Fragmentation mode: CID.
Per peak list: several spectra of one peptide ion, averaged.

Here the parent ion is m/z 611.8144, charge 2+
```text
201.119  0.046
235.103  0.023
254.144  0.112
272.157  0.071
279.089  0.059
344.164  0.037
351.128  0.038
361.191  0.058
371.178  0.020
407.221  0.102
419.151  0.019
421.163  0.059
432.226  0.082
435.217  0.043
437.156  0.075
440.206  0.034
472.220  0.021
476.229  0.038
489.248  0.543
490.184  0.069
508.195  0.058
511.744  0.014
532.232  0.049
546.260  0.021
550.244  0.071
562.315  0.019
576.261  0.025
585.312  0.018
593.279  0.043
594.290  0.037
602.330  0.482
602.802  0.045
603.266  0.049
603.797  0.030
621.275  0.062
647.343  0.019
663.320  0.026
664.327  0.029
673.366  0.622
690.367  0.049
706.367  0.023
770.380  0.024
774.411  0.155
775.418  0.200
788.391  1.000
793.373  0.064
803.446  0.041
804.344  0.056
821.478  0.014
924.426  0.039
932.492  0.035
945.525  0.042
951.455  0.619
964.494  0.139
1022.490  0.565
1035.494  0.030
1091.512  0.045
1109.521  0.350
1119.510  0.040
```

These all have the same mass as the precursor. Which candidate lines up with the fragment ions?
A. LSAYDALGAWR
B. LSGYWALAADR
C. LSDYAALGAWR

The peptide is LSAYDALGAWR (A).

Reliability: 99%
Matched peaks:
201.119,b2
235.103,int. AY
254.144,b3-H2O
272.157,b3
279.089,int. YD
344.164,y2-NH3
361.191,y2
407.221,a4
421.163,int. AYDA
432.226,y3
435.217,b4
437.156,int. SAYD
472.220,y4-NH3
476.229,y8++
489.248,y4
511.744,y9++
532.232,b5-H2O
546.260,y10-H2O++
550.244,b5
585.312,y5-NH3
593.279,a6
602.330,y5
602.802,parent-H2O++
603.266,b6-H2O
621.275,b6
673.366,y6
770.380,y7-H2O
788.391,y7
951.455,y8
1022.490,y9
1091.512,y10-H2O
1109.521,y10